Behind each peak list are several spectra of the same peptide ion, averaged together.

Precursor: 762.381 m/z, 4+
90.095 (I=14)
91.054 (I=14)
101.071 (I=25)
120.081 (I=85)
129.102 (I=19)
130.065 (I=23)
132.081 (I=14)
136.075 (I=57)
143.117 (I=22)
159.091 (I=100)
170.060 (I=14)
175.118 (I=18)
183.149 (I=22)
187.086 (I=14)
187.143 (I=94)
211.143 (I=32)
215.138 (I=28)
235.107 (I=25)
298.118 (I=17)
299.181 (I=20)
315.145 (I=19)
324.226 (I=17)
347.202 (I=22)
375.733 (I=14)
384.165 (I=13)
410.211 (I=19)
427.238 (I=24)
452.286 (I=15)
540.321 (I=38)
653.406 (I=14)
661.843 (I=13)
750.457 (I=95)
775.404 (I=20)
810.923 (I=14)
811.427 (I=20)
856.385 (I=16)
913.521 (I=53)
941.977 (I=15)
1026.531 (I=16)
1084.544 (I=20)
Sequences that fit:
1. NSNFFGLVDGLN(deam)FAVQYLGKNERDTAR - more likely than not, 80%
2. NSN(deam)FFGLVDGLNFAVQYLGKNERDTAR - less likely, 5%
3. anything else - less likely, 15%
From protein: Outer membrane porin F (ompF, P02931)
Species: Escherichia coli
Ions assigned for the first candidate:
mz,ion
101.071,Q immonium
120.081,F immonium
136.075,Y immonium
175.118,y1
298.118,b3-H2O
347.202,y3
661.843,y11++
775.404,y13++
810.923,y14++
811.427,y14++ iso1
941.977,y16++
1084.544,y19++

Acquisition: In terms of species, the sample is from Escherichia coli. Fragmented using HCD.